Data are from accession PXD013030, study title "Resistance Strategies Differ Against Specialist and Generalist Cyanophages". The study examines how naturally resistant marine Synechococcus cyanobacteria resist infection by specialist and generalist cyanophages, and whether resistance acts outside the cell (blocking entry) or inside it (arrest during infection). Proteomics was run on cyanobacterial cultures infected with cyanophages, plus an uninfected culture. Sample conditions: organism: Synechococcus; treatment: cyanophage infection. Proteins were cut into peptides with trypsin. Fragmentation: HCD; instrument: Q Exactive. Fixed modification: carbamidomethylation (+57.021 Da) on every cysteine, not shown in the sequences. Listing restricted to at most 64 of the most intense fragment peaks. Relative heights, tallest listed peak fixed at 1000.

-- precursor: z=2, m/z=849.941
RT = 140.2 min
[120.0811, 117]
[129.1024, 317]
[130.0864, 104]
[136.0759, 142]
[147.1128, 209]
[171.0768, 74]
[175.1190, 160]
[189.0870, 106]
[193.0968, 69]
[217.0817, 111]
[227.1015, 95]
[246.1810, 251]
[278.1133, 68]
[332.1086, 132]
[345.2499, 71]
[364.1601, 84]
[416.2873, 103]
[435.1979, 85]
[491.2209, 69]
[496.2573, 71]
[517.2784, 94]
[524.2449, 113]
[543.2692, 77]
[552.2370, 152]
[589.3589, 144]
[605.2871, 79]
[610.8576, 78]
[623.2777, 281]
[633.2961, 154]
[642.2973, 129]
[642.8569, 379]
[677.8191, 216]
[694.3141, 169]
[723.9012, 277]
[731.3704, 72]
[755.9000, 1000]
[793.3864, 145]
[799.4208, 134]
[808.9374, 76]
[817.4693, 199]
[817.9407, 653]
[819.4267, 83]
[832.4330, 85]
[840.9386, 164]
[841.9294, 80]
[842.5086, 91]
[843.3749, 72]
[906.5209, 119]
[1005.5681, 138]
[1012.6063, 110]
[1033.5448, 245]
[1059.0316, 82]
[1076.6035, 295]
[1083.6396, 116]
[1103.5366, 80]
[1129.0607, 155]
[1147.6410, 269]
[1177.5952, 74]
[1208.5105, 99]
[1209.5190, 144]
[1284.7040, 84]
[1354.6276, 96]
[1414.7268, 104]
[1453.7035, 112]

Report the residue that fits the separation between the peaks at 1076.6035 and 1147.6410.
The residue matching the gap of 71.0375 is alanine (A), residue mass 71.0371.

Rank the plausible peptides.
- TSPEHASVMITEAVVK (99%)

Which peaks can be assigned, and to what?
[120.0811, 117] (unassigned)
[129.1024, 317] (y1-H2O)
[130.0864, 104] (y1-NH3)
[136.0759, 142] (unassigned)
[147.1128, 209] (y1)
[171.0768, 74] (b2-H2O)
[175.1190, 160] (unassigned)
[189.0870, 106] (b2)
[193.0968, 69] (unassigned)
[217.0817, 111] (unassigned)
[227.1015, 95] (int PE)
[246.1810, 251] (y2)
[278.1133, 68] (unassigned)
[332.1086, 132] (unassigned)
[345.2499, 71] (y3)
[364.1601, 84] (int PEH)
[416.2873, 103] (y4)
[435.1979, 85] (int PEHA)
[491.2209, 69] (unassigned)
[496.2573, 71] (unassigned)
[517.2784, 94] (unassigned)
[524.2449, 113] (a5)
[543.2692, 77] (unassigned)
[552.2370, 152] (b5)
[589.3589, 144] (unassigned)
[605.2871, 79] (unassigned)
[610.8576, 78] (unassigned)
[623.2777, 281] (b6)
[633.2961, 154] (b12-H2O++)
[642.2973, 129] (b12++)
[642.8569, 379] (y12++)
[677.8191, 216] (b13++)
[694.3141, 169] (unassigned)
[723.9012, 277] (unassigned)
[731.3704, 72] (unassigned)
[755.9000, 1000] (y14++)
[793.3864, 145] (unassigned)
[799.4208, 134] (y15++)
[808.9374, 76] (unassigned)
[817.4693, 199] (unassigned)
[817.9407, 653] (unassigned)
[819.4267, 83] (unassigned)
[832.4330, 85] (unassigned)
[840.9386, 164] (precursor-H2O++)
[841.9294, 80] (unassigned)
[842.5086, 91] (unassigned)
[843.3749, 72] (unassigned)
[906.5209, 119] (unassigned)
[1005.5681, 138] (unassigned)
[1012.6063, 110] (unassigned)
[1033.5448, 245] (unassigned)
[1059.0316, 82] (unassigned)
[1076.6035, 295] (y10)
[1083.6396, 116] (unassigned)
[1103.5366, 80] (unassigned)
[1129.0607, 155] (unassigned)
[1147.6410, 269] (y11)
[1177.5952, 74] (unassigned)
[1208.5105, 99] (unassigned)
[1209.5190, 144] (unassigned)
[1284.7040, 84] (y12)
[1354.6276, 96] (b13)
[1414.7268, 104] (unassigned)
[1453.7035, 112] (b14)

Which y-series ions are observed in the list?
y1, y2, y3, y4, y10, y11, y12, y14 and y15.